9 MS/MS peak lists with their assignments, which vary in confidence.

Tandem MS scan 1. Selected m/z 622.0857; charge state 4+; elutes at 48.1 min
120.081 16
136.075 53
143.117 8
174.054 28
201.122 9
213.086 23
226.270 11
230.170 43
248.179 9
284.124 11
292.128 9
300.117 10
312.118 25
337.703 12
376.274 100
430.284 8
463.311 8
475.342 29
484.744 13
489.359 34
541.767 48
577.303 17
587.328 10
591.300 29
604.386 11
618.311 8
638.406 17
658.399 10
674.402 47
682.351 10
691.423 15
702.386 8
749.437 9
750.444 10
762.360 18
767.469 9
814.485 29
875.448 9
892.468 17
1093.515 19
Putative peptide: (tmt)-TEEIHENVISPSDLSDIK(tmt) via the M+1 peak - 90%
Intensity explained: 42% | From protein: Alpha-2-macroglobulin receptor-associated protein (LRPAP1, P30533) | Observed mass: 2484.314 Da (M+1 peak) | Order not fixed by the main ion series: T1-I4, H5-E6, I9-L14
Fragment matches:
376.274: y1+
489.359: y2+
604.386: y3+
691.423: y4+
702.386: b4+
484.744: b6++
541.767: b7++
591.300: b8++
337.703: y4-NH3++
682.351: b10-H2O++
201.122: internal IS
300.117: internal PSD
230.170: tag ion

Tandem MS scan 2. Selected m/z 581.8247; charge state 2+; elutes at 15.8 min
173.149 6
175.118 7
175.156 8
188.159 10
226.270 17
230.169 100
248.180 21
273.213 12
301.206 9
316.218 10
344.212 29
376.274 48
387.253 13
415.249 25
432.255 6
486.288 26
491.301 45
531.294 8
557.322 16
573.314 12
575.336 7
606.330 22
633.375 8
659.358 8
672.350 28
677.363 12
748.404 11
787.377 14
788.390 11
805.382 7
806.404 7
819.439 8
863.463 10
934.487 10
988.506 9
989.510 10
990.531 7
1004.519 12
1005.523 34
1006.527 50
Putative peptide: (tmt)-NAAAN(deam)DK(tmt) - 99%
Precursor error: -4.0 ppm | Intensity explained: 60% | From protein: Cytoplasmic dynein 1 heavy chain 1 (DYNC1H1, Q14204) | Observed mass: 1161.635 Da | Order not fixed by the main ion series: none
Fragment matches:
376.274: y1+
491.301: y2+
606.330: y3+
677.363: y4+
748.404: y5+
819.439: y6+
344.212: b1+
415.249: b2+
486.288: b3+
557.322: b4+
672.350: b5+
787.377: b6+
659.358: y4-H2O+
316.218: a1+
387.253: a2+
573.314: prec-NH3++
230.169: tag ion

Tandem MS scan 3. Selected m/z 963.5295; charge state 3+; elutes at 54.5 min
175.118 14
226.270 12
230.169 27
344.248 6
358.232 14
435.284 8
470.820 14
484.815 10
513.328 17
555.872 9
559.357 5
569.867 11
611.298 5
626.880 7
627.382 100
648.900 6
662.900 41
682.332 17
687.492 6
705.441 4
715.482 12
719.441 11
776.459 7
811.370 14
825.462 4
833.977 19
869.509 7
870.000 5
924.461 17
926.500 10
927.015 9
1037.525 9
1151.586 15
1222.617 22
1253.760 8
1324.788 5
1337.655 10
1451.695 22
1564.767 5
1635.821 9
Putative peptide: (tmt)-QK(tmt)PGVGLDAINDANLLEAC(cam)IYR - 99%
Precursor error: +1.2 ppm | Intensity explained: 84% | From protein: Farnesyl pyrophosphate synthase (FDPS, P14324) | Observed mass: 2887.567 Da | Order not fixed by the main ion series: P3-G4, C19-Y21
Fragment matches:
175.118: y1+
611.298: y4+
682.332: y5+
811.370: y6+
924.461: y7+
1037.525: y8+
1151.586: y9+
1222.617: y10+
1337.655: y11+
1451.695: y12+
1564.767: y13+
1635.821: y14+
358.232: b1+
715.482: b2+
435.284: b4++
484.815: b5++
513.328: b6++
569.867: b7++
1253.760: b8+
627.382: b8++
1324.788: b9+
662.900: b9++
719.441: b10++
776.459: b11++
833.977: b12++
869.509: b13++
825.462: b12-NH3++
687.492: a2+
230.169: tag ion

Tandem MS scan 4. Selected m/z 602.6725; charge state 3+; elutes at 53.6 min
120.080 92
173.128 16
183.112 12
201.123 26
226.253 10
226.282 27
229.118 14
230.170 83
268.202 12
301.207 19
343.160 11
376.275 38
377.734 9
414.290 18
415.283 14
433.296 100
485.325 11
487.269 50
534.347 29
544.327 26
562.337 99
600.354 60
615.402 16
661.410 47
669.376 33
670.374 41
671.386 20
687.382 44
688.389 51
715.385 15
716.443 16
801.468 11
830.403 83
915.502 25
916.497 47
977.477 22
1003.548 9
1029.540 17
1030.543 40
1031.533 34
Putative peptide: (tmt)-ALADDDFLT(-h2o)VTGK(tmt) - 45% or (tmt)-ALADDDFLTVT(-h2o)GK(tmt) - 25% or something unlisted - 30%
The site of the modification is ambiguous.
Observed mass: 1804.996 Da
Fragment matches (top candidate):
376.275: y1+
433.296: y2+
534.347: y3+
716.443: y5+
301.207: b1+
414.290: b2+
485.325: b3+
600.354: b4+
715.385: b5+
830.403: b6+
977.477: b7+
415.283: y2-H2O+
615.402: y4-H2O+
687.382: a5+
120.080: imm F
230.170: tag ion

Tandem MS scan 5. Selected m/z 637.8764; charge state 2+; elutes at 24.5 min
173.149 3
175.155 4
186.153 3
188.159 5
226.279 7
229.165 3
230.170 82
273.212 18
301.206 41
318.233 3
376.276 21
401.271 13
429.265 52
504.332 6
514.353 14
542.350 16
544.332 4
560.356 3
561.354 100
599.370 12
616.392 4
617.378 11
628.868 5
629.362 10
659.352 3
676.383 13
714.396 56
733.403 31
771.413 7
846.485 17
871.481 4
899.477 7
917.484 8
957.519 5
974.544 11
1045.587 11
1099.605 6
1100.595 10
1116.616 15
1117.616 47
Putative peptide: (tmt)-AQLGN(deam)GQK(tmt) - 99%
Precursor error: -1.1 ppm | Intensity explained: 79% | From protein: Glucose-6-phosphatase 3 (G6PC3, Q9BUM1) | Observed mass: 1273.738 Da | Order not fixed by the main ion series: none
Fragment matches:
376.276: y1+
504.332: y2+
561.354: y3+
676.383: y4+
733.403: y5+
846.485: y6+
974.544: y7+
301.206: b1+
429.265: b2+
542.350: b3+
599.370: b4+
714.396: b5+
771.413: b6+
899.477: b7+
544.332: y3-NH3+
659.352: y4-NH3+
957.519: y7-NH3+
273.212: a1+
401.271: a2+
514.353: a3+
871.481: a7+
628.868: prec-H2O++
629.362: prec-NH3++
230.170: tag ion

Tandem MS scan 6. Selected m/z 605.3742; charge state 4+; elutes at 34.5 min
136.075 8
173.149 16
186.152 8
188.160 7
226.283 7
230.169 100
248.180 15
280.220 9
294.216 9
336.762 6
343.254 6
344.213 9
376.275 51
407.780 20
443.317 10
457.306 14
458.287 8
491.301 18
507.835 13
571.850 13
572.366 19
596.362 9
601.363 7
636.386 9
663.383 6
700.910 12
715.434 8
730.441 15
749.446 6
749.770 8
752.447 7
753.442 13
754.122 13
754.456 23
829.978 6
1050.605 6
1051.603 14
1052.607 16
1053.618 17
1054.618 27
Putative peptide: (tmt)-K(tmt)LNVTEQE(cam)K(tmt)IDK(tmt) - 55% or (tmt)-K(tmt)LNVTEQEK(tmt)ID(cam)K(tmt) - 10% or something unlisted - 35%
The site of the modification is ambiguous.
Observed mass: 2417.468 Da
Fragment matches (top candidate):
376.275: y1+
491.301: y2+
753.442: y8++
294.216: b1++
407.780: b3++
507.835: b5++
572.366: b6++
636.386: b7++
230.169: tag ion

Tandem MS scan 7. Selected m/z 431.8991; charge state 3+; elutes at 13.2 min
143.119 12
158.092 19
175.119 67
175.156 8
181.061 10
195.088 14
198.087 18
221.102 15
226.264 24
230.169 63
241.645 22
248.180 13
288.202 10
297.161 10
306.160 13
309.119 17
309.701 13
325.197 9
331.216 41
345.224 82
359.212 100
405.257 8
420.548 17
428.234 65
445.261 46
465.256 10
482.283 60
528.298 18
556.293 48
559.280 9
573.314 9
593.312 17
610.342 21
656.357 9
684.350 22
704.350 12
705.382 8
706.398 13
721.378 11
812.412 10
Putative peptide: (tmt)-ES(-h2o)QQQHGLR - 90%
Precursor error: -2.6 ppm | Intensity explained: 74% | From protein: Signal recognition particle subunit SRP68 (SRP68, Q9UHB9) | Observed mass: 1292.675 Da | Order not fixed by the main ion series: none
Fragment matches:
175.119: y1+
288.202: y2+
345.224: y3+
482.283: y4+
241.645: y4++
610.342: y5+
359.212: b1+
428.234: b2+
556.293: b3+
684.350: b4+
812.412: b5+
158.092: y1-NH3+
465.256: y4-NH3+
593.312: y5-NH3+
297.161: y5-NH3++
721.378: y6-NH3+
331.216: a1+
528.298: a3+
656.357: a4+
195.088: internal HG
198.087: internal S(-h2o)Q
230.169: tag ion

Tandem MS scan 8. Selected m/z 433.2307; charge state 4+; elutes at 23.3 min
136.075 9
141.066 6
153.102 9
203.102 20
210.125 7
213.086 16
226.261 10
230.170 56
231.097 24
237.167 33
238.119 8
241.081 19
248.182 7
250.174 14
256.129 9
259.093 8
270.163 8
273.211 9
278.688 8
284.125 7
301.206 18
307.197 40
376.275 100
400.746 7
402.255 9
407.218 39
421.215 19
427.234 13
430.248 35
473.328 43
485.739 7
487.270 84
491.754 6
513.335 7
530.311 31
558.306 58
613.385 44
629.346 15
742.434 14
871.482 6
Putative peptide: (tmt)-AEGAATEEEGT(-h2o)PK(tmt) - 85% or something unlisted - 15%
Precursor error: +0.1 ppm | Intensity explained: 81% | From protein: Brain acid soluble protein 1 (BASP1, P80723) | Observed mass: 1728.894 Da | Order not fixed by the main ion series: T6-E8
Fragment matches:
376.275: y1+
473.328: y2+
237.167: y2++
278.688: y3++
613.385: y4+
307.197: y4++
742.434: y5+
301.206: b1+
430.248: b2+
487.270: b3+
558.306: b4+
629.346: b5+
427.234: y6-H2O++
491.754: y7-H2O++
273.211: a1+
402.255: a2+
530.311: a4+
141.066: internal GT(-h2o)
203.102: internal TE-CO
213.086: internal TE-H2O
231.097: internal TE
238.119: internal GT(-h2o)P
241.081: internal EE-H2O
259.093: internal EE
230.170: tag ion

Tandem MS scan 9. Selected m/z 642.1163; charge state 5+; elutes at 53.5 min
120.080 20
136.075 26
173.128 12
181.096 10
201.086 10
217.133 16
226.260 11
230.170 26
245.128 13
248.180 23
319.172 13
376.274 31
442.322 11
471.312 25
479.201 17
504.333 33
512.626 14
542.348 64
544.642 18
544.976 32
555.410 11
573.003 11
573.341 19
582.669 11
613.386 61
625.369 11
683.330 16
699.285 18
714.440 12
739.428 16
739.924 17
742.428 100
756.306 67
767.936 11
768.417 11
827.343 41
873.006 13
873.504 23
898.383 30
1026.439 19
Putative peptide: (tmt)-GLAAAEPTAN(deam)GGLALASIEDQGAAAGGYC(cam)GSR - 85% or something unlisted - 15%
Precursor error: -1.9 ppm | Intensity explained: 55% | From protein: Neutral amino acid transporter B(0) (SLC1A5, Q15758) | Observed mass: 3205.545 Da | Order not fixed by the main ion series: G1-A3, P7-Q21, G22-A23, G27-Y28, G30-R32
Fragment matches:
319.172: y3+
479.201: y4+
699.285: y6+
756.306: y7+
827.343: y8+
898.383: y9+
1026.439: y11+
471.312: b3+
542.348: b4+
613.386: b5+
742.428: b6+
201.086: internal AE
136.075: imm Y
230.170: tag ion

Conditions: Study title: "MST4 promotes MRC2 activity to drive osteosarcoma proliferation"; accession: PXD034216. The analysed material came from Homo sapiens. Sample details: strain: SaOS-2; material: osteosarcoma cells; tmt mix: MST4 overexpression and empty vector control, three replicates each. Proteins were subjected to digestion with trypsin. These are HCD spectra acquired on Orbitrap Fusion.